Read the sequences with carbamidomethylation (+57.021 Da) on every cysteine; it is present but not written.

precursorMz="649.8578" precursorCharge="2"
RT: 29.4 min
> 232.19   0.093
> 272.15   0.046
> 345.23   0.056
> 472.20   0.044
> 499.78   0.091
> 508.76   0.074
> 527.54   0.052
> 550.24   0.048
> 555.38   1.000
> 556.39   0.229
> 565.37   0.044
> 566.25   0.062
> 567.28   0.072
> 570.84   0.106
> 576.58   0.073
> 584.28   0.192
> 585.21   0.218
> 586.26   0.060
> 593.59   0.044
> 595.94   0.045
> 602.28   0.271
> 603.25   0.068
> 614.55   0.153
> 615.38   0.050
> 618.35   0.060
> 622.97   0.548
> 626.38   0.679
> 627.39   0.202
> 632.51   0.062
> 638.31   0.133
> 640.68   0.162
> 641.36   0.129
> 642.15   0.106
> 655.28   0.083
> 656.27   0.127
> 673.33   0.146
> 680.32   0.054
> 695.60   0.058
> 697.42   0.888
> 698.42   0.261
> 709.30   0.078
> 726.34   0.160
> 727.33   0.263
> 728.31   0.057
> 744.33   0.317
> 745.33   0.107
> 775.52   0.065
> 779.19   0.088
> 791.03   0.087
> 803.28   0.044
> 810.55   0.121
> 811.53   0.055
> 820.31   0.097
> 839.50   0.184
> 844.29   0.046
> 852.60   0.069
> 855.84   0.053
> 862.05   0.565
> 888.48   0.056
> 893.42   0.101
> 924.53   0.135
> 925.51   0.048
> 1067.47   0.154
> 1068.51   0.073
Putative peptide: SASENLAAPLLGR
Match probability: 0.99
Other possibilities: nothing close
Modified residues: none | Calculated mass: 1297.6990 Da | Precursor error: +1.6 ppm | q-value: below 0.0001 | From protein: Gamma-glutamyl phosphate reductase (proA, A0ABT5UT19) | Position in protein: 56-68 | Taxon: Eubacterium limosum | Precursor neutral mass: 1297.701 Da | Residues the ladder does not order: S1-A2, S3-E4, P9-L10, G12-R13
Ion assignments:
- y2, 232.19
- y3, 345.23
- y5, 555.38
- y6, 626.38
- y7, 697.42
- y8, 810.55
- y9, 924.53
- y11^2, 570.84
- b6, 602.28
- b7, 673.33
- b8, 744.33
- b11, 1067.47
- y7-17, 680.32
- b5-17, 472.20
- b6-18, 584.28
- b6-17, 585.21
- b7-18, 655.28
- b7-17, 656.27
- b8-18, 726.34
- b8-17, 727.33
- parent-18^2, 640.68
- y5 13C, 556.39
- b6-17 13C, 586.26
- b6 13C, 603.25
- y6 13C, 627.39
- y7 13C, 698.42
- b8-17 13C, 728.31
- b8 13C, 745.33
- y8 13C, 811.53
- y9 13C, 925.51
- b11 13C, 1068.51

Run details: This one is from Eubacterium limosum. The sample: strain: ATCC 8486; genome: CP019962.1; material: cells; treatment: gamma-butyrobetaine as growth substrate; dose: 50 mM; medium: defined anaerobic low salt medium. The digesting enzyme was trypsin. Data were collected on Orbitrap Fusion. The fragment scans are low resolution (about ±0.5 m/z).